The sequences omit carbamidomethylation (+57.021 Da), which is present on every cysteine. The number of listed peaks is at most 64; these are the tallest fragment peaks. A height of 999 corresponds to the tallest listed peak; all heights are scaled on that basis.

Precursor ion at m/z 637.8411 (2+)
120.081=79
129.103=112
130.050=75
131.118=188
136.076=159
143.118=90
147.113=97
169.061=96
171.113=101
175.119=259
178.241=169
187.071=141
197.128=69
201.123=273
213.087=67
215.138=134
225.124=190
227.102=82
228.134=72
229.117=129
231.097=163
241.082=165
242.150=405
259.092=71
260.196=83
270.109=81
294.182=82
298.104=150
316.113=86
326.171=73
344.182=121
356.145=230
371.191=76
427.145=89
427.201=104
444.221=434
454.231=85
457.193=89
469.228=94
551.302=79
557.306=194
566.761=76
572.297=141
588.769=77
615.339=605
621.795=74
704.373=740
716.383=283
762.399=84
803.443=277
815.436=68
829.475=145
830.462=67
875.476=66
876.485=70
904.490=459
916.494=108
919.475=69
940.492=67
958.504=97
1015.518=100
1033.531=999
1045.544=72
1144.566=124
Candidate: LQETVFLPGDR
Match probability: 0.99
Alternatives: none close
Mods: none | Formula: C57H91N15O18 | Calculated mass: 1273.6667 Da | Explained intensity: 49% | Bonds covered: 7 of 10 | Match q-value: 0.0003 | Neutral mass: 1273.668 Da
Peak annotations: {"F immonium": 120.081, "y1": 175.119, "internal TV": 201.123, "internal ET-H2O": 213.087, "b2-NH3": 225.124, "internal ET": 231.097, "b2": 242.150, "internal PGD": 270.109, "b3": 371.191, "y4": 444.221, "b4-H2O": 454.231, "y5": 557.306, "y10-H2O++": 572.297, "y6": 704.373, "y7": 803.443, "y8": 904.490, "y9-H2O": 1015.518, "y9": 1033.531, "y10-NH3": 1144.566}

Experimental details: Sample organism: Moorella thermoacetica ATCC 39073. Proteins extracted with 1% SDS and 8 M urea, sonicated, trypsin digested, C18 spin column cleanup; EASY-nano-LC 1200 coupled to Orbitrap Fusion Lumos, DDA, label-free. Sample conditions: strain: ATCC 39073. Digested with trypsin. MS instrument: Orbitrap Fusion Lumos | fragmentation: HCD.